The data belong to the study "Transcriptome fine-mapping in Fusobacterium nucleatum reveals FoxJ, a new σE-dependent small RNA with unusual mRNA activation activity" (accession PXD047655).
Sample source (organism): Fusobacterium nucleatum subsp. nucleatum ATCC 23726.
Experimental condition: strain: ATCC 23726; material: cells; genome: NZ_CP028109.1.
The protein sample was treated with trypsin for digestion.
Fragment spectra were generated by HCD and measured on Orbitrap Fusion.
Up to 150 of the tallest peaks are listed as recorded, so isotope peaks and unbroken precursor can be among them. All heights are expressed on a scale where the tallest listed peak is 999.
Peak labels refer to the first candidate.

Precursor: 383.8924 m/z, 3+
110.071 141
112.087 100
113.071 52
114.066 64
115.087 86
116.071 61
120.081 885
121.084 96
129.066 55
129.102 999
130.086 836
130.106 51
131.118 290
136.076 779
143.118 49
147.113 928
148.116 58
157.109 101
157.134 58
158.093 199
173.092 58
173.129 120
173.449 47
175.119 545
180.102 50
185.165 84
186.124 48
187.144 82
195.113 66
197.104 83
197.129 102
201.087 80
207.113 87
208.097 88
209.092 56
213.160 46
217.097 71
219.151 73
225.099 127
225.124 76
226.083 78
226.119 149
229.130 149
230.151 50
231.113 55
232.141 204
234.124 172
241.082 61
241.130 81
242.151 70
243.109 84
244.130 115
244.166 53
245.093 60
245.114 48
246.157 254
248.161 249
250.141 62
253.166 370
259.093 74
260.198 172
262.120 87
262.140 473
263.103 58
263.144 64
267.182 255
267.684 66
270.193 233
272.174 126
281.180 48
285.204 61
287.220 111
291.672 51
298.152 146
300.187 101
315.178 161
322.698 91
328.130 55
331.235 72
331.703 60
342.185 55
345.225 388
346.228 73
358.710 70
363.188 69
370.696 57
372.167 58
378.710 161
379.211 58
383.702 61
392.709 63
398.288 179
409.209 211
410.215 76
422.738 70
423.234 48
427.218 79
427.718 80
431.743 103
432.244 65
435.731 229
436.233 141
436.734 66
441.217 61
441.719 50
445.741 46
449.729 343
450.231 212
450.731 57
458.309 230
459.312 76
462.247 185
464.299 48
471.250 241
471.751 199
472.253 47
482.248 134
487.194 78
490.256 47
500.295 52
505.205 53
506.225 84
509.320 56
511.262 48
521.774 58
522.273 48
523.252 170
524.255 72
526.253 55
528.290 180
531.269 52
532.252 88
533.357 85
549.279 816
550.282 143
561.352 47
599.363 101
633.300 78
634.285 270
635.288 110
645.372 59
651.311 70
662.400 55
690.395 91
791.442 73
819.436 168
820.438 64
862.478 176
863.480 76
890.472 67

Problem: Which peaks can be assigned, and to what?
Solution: 147.113: y1 +K; 260.198: y2 +L; 331.235: y3 +A; 270.193: b2 +LR; 398.288: b3 +K; 561.352: b4 +Y; 281.180: b4^2+; 690.395: b5 +E; 819.436: b6 +E; 890.472: b7 +A; 445.741: b7^2+; 129.102: y1-H2O; 130.086: y1-NH3; 253.166: b2-NH3; 272.174: b4-H2O^2+; 533.357: a4; 662.400: a5; 791.442: a6; 862.478: a7; 112.087: imm R-NH3; 136.076: imm Y; 130.106: y1-H2O iso1; 148.116: y1 iso1; 820.438: b6 iso1; 863.480: a7 iso1

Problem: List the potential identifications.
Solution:
1. LRKYEEALK, 0.99

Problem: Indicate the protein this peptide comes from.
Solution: Tetratricopeptide repeat protein (HMPREF0397_1750, D5REW5), residues 93 to 101.

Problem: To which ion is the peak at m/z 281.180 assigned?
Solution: m/z 281.180 corresponds to b4^2+, i.e. the first 4 residues (LRKY), charge 2+.

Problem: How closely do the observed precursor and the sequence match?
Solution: Against the calculated m/z of 383.8924, the error is 0.0 ppm.